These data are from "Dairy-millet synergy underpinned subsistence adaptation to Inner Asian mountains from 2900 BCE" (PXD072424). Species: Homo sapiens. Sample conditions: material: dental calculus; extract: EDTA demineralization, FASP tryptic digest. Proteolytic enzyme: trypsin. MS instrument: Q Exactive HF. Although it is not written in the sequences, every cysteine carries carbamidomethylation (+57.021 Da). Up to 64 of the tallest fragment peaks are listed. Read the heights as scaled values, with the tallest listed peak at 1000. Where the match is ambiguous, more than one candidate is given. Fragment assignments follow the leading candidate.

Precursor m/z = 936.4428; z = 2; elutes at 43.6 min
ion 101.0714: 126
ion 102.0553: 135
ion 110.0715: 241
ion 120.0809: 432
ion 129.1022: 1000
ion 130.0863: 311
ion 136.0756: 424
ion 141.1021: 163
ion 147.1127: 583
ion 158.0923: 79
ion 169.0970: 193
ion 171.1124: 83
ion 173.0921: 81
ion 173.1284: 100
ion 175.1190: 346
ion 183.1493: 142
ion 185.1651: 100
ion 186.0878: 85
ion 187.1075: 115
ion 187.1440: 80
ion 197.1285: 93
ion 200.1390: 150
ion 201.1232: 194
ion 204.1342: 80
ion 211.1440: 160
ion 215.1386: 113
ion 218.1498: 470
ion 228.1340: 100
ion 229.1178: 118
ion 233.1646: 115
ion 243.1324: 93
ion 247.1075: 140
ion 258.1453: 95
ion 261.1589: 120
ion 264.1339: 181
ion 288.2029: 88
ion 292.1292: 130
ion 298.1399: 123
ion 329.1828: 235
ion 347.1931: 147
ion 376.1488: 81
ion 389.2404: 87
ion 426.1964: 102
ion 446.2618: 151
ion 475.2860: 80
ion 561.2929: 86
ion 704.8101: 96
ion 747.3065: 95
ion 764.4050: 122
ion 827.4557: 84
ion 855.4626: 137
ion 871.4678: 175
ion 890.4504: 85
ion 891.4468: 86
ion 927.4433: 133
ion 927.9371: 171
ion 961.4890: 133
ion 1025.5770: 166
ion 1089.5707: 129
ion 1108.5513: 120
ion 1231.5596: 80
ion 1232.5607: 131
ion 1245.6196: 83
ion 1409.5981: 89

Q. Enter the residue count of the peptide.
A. Its length is 16 residues.

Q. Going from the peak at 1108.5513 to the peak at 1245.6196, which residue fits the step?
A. The two peaks differ by 137.0683; this matches histidine (H), residue mass 137.0589.

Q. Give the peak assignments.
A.
* 147.1127 = y1 +K
* 218.1498 = y2 +A
* 347.1931 = y3 +Q(deam)
* 446.2618 = y4 +V
* 561.2929 = y5 +D
* 890.4504 = y8 +SLE
* 961.4890 = y9 +A
* 1108.5513 = y10 +F
* 1245.6196 = y11 +H
* 292.1292 = b2 +QY
* 129.1022 = y1-H2O
* 130.0863 = y1-NH3
* 200.1390 = y2-H2O
* 201.1232 = y2-NH3
* 329.1828 = y3-H2O
* 376.1488 = b3-NH3
* 747.3065 = b6-NH3
* 1409.5981 = b12-NH3
* 704.8101 = b12-H2O 2+
* 101.0714 = a1
* 264.1339 = a2
* 927.4433 = precursor-H2O 2+
* 927.9371 = precursor-NH3 2+
* 215.1386 = int. LE-CO
* 229.1178 = int. VQ(deam)
* 243.1324 = int. LE
* 102.0553 = E immonium
* 110.0715 = H immonium
* 120.0809 = F immonium
* 136.0756 = Y immonium
* 891.4468 = y8 isotope

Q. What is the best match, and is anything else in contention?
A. QYTSFHFASLEDVQ(deam)AK
ID confidence: very high, 99%

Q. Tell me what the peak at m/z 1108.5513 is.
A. The signal at m/z 1108.5513 corresponds to y10, namely the last 10 residues (FASLEDVQAK), charge 1+.